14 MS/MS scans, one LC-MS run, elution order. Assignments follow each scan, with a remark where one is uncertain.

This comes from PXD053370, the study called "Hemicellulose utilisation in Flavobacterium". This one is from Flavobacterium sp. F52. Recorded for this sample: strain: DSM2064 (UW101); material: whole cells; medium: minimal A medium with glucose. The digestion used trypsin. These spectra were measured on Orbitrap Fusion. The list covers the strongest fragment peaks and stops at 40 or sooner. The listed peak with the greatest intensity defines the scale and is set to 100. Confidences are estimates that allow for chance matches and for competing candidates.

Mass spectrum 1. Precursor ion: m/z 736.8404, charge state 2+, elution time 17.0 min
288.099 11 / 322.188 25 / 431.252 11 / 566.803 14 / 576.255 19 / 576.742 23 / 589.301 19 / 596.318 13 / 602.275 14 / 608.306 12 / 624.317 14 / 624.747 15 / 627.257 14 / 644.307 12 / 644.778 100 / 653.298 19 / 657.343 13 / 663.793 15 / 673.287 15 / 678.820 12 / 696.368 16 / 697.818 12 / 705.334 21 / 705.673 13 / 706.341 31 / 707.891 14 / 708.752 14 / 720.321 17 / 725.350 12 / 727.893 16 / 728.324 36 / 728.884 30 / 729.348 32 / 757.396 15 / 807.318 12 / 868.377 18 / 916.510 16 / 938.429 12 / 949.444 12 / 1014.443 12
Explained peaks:
  720.321 y6
  1014.443 y8
  576.255 y9 2+
  644.778 y10 2+
  322.188 b3
  868.377 b7
  663.793 b11 2+
  728.324 precursor-NH3 2+
Match: ALHHYMDTWNGK, 99%
Error: -0.3 ppm; Order taken from the database: A1-L2, Y5-M6, T8-G11

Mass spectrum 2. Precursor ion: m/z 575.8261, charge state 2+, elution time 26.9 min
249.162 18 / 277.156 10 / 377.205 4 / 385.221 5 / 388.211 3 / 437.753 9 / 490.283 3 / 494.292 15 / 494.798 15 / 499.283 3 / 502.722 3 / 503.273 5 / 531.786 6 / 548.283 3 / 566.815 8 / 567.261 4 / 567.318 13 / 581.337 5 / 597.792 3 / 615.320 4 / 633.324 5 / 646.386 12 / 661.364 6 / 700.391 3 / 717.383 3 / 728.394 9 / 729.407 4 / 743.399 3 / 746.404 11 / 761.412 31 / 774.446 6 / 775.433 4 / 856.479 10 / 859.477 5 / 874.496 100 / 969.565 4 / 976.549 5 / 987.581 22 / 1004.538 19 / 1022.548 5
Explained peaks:
  377.205 y3
  490.283 y4
  646.386 y5
  761.412 y6
  874.496 y7
  437.753 y7 2+
  987.581 y8
  494.292 y8 2+
  277.156 b2
  661.364 b5
  774.446 b6
  1004.538 b8
  743.399 y6-H2O
  856.479 y7-H2O
  969.565 y8-H2O
  249.162 a2
  976.549 a8
  566.815 precursor-H2O 2+
  567.318 precursor-NH3 2+
  494.798 y8 2+ isotope
Match: YLLDRLTEK, 99%
Error: -1.5 ppm; Order taken from the database: T7-E8

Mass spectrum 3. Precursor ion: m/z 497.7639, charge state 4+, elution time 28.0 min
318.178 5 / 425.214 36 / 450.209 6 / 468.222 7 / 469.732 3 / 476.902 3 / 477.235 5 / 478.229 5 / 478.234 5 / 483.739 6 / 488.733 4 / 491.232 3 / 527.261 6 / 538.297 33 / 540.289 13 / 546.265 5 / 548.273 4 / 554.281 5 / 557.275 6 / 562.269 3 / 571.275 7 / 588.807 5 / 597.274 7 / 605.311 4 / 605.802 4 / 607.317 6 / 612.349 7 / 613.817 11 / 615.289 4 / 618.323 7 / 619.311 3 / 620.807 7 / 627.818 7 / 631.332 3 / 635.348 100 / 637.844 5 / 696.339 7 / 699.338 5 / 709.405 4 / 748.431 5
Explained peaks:
  425.214 y3
  538.297 y4
  635.348 y5
  318.178 y5 2+
  748.431 y6
  637.844 y10 2+
  620.807 b10 2+
  605.311 b15 3+
  618.323 y5-NH3
  696.339 b6-H2O
  478.229 internal FSDK
  527.261 internal PDKW
Match: VFSDKHPDKWIPLYSR, 90%
Error: -2.6 ppm; Order taken from the database: V1-H6, P7-W10, Y14-S15

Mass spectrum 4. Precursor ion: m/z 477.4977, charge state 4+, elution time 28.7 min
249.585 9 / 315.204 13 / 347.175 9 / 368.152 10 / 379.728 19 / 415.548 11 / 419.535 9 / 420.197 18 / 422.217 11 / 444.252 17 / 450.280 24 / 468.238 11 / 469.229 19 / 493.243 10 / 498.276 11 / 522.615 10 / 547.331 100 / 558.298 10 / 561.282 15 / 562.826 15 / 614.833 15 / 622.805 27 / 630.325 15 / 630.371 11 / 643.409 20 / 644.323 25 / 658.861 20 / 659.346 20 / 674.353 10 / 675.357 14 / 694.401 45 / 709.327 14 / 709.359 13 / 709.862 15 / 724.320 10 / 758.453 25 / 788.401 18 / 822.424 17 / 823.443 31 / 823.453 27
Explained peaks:
  450.280 y3
  547.331 y4
  694.401 y5
  823.443 y6
  709.359 y11 2+
  709.862 y11 2+ isotope
Match: YVVQHQSEIEFPFKR, 90%
Error: -6.3 ppm; Order taken from the database: Y1-Q4, H5-I9, F13-R15

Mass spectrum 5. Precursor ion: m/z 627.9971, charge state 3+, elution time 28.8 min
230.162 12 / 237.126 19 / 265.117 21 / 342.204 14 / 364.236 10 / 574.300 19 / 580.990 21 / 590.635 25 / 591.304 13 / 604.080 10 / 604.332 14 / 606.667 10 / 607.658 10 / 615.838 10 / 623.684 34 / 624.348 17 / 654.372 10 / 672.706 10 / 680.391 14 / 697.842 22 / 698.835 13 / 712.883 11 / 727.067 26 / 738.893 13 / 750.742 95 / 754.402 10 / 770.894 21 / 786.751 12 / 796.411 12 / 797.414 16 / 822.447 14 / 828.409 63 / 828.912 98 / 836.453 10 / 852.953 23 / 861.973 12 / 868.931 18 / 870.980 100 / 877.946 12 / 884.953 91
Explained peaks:
  770.894 y13 2+
  828.409 y14 2+
  884.953 y15 2+
  342.204 b3
  697.842 b12 2+
  591.304 y10-NH3 2+
  738.893 y13-CH4SO 2+
  796.411 y14-CH4SO 2+
  852.953 y15-CH4SO 2+
  606.667 precursor-CH4SO 3+
  364.236 internal HLL
  828.912 y14 2+ isotope
Match: ILDADRNALM[Oxidation]QHLLDK, 90%
Error: -4.4 ppm; Order taken from the database: A4-H12, L13-K16

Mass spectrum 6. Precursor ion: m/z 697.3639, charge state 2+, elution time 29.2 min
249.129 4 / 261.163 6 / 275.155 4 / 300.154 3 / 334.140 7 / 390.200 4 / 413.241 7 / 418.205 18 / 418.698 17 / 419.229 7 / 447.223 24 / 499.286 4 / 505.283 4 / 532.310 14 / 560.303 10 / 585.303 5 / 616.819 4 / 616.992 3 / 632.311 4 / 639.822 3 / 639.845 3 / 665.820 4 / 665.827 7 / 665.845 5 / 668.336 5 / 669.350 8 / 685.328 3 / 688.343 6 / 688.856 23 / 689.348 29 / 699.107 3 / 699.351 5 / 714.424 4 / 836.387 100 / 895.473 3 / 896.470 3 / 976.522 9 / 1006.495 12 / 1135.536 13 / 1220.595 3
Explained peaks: -
Match: no peptide assigned

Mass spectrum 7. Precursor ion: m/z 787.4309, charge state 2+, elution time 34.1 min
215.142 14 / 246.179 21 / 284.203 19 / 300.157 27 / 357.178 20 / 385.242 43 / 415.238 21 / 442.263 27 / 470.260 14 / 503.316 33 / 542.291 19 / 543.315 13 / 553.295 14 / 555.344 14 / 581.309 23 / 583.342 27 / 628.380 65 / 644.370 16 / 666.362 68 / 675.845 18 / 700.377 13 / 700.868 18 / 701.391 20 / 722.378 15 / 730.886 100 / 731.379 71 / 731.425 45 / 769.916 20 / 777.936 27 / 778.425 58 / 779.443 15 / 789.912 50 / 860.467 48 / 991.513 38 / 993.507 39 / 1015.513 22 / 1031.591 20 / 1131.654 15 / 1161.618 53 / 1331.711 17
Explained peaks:
  246.179 y2
  503.316 y4
  731.425 y6
  860.467 y7
  991.513 y8
  1161.618 y10
  581.309 y10 2+
  1331.711 y12
  666.362 y12 2+
  730.886 y13 2+
  300.157 b3
  470.260 b5
  583.342 b6
  722.378 y13-NH3 2+
  215.142 a2
  442.263 a5
  555.344 a6
  778.425 precursor-H2O 2+
  357.178 internal EGIG
  415.238 internal IGLM
Match: IEGIGLMEVEKEVK, 90%
Error: +2.5 ppm; Order taken from the database: V9-E10, K11-E12, V13-K14

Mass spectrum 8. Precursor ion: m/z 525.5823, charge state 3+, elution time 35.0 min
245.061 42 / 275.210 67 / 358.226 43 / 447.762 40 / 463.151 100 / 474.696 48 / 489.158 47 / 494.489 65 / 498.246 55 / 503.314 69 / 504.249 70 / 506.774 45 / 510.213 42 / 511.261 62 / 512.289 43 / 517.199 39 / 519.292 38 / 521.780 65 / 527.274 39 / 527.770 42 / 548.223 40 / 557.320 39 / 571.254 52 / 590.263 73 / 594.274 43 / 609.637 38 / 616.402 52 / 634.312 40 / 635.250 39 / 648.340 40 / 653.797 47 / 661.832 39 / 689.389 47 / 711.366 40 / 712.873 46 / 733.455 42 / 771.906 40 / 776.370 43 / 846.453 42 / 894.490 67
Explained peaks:
  275.210 y2
  503.314 y4
  616.402 y5
  894.490 y7
  463.151 b4
  512.289 y8-H2O 2+
  648.340 y11-NH3 2+
  245.061 b2-H2O
  504.249 precursor-CH4SO 3+
Match: M[Oxidation]DEAAFYDLIDKK, 90%
Error: -5.3 ppm; Order taken from the database: M1-A4, A5-F6, Y7-D8, I10-D11

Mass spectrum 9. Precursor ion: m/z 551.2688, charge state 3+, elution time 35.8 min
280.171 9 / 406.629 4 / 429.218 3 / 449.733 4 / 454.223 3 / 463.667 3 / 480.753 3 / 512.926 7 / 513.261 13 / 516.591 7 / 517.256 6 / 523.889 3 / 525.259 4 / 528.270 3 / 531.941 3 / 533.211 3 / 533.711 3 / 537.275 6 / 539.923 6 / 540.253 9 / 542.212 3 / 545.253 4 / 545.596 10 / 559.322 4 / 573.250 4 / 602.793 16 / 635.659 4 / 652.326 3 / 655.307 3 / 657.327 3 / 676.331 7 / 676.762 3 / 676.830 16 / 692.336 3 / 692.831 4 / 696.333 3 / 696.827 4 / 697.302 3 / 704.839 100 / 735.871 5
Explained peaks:
  559.322 y4
  280.171 y4 2+
  537.275 y8 2+
  602.793 y9 2+
  676.331 y10 2+
  704.839 y11 2+
  512.926 y12 3+
  429.218 y3-NH3
  657.327 y5-NH3
  528.270 y8-H2O 2+
  696.333 y11-NH3 2+
  545.596 precursor-NH3 3+
  513.261 y12 3+ isotope
Match: DKGFMNWVDLRDR, 90%
Error: -5.5 ppm; Order taken from the database: N6-D9, L10-R13

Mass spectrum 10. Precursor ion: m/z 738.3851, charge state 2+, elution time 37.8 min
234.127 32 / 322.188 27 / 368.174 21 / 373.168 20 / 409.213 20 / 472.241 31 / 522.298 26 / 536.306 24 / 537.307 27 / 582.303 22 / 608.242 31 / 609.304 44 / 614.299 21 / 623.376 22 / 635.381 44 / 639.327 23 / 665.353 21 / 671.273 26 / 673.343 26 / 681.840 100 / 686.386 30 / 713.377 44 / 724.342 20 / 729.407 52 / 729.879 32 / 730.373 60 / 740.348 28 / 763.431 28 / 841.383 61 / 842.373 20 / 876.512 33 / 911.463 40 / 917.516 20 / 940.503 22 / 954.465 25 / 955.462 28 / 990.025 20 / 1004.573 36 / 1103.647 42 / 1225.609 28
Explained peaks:
  671.273 y5
  841.383 y7
  954.465 y8
  1225.609 y11
  681.840 y12 2+
  322.188 b3
  409.213 b4
  522.298 b5
  635.381 b6
  729.879 precursor-NH3 2+
  955.462 y8 isotope
Match: IHASILGLYDSMR, 99%
Error: -3.1 ppm; Order taken from the database: G7-L8, Y9-R13

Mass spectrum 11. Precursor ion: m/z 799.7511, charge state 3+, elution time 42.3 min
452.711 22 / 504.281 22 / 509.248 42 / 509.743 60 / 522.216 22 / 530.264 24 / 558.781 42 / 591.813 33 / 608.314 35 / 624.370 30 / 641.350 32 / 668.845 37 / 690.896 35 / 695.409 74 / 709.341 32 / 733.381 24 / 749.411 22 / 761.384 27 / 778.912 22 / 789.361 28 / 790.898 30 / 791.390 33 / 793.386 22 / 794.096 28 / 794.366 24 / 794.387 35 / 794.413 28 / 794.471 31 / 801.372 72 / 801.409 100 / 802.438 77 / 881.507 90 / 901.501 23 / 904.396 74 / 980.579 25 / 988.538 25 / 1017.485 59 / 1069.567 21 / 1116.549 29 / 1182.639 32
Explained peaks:
  624.370 y5
  695.409 y6
  794.471 y7
  881.507 y8
  980.579 y9
  1182.639 y11
  591.813 y11 2+
  641.350 y12 2+
  690.896 y13 2+
  1069.567 y20 2+
  789.361 b7
  904.396 b8
  452.711 b8 2+
  1017.485 b9
  509.248 b9 2+
  1116.549 b10
  558.781 b10 2+
  608.314 b11 2+
  709.341 b13 2+
  793.386 b15-H2O 2+
  761.384 a7
Match: KMNNVAMDIVVDSVSVATTFKK, 99%
Error: -5.4 ppm; Order taken from the database: K1-M2, N3-M7, D12-S13, T18-K22

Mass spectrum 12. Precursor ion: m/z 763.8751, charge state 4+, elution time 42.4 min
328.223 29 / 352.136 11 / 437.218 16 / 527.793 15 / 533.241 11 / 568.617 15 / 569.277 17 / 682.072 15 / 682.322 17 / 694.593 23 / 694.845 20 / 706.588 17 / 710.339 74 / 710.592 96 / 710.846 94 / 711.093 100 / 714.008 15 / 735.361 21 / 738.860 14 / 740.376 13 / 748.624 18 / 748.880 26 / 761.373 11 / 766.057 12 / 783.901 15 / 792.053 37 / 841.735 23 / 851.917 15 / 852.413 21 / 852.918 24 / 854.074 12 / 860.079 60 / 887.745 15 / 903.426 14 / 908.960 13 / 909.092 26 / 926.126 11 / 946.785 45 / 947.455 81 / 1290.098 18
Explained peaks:
  851.917 y14 2+
  792.053 y21 3+
  860.079 y23 3+
  909.092 y24 3+
  682.072 y24 4+
  946.785 y25 3+
  710.339 y25 4+
  328.223 b3
  682.322 y24 4+ isotope
  710.592 y25 4+ isotope
  710.846 y25 4+ 2nd isotope
  711.093 y25 4+ 3rd isotope
  852.413 y14 2+ isotope
  852.918 y14 2+ 2nd isotope
Match: TILM[Oxidation]GFGLDSDAIHSPNEHFGIFNYLK, 60%

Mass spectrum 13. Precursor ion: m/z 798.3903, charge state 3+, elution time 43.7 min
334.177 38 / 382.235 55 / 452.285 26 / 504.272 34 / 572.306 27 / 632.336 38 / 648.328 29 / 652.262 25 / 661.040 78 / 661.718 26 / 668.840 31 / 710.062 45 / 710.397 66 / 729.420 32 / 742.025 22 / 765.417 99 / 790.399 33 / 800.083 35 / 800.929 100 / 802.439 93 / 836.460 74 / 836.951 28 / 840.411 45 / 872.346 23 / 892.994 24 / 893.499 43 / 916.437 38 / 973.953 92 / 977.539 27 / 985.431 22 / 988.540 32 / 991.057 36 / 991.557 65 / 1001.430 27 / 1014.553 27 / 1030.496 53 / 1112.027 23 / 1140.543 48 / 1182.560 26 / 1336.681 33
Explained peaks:
  840.411 y7
  1182.560 y10
  648.328 y11 2+
  916.437 y15 2+
  973.953 y16 2+
  1030.496 y17 2+
  1112.027 y18 2+
  1140.543 y19 2+
  334.177 b3
  985.431 b8
Match: IGYIDMEYILENVSDYKEAK, 90%
Error: -0.7 ppm; Order taken from the database: M6-Y8, E11-V13, S14-K20

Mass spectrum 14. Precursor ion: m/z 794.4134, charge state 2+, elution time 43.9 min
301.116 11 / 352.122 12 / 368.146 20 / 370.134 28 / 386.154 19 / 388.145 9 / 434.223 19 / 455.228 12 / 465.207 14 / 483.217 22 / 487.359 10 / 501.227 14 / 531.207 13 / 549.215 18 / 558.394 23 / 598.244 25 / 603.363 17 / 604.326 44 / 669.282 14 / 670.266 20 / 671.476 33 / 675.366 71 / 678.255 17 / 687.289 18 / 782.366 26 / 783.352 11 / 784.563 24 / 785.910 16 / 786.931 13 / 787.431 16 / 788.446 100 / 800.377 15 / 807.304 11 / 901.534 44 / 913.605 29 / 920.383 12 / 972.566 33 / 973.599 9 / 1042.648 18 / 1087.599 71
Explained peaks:
  434.223 y4
  604.326 y6
  675.366 y7
  788.446 y8
  901.534 y9
  972.566 y10
  1087.599 y11
  301.116 b3
  388.145 b4
  501.227 b5
  687.289 b7
  800.377 b8
  370.134 b4-H2O
  483.217 b5-H2O
  598.244 b6-H2O
  669.282 b7-H2O
  670.266 b7-NH3
  782.366 b8-H2O
  783.352 b8-NH3
  785.910 precursor-NH3 2+
Match: EGNSIDAIIAGLTDAK, 99%
Error: -1.8 ppm; Order taken from the database: E1-N3, G11-L12, T13-K16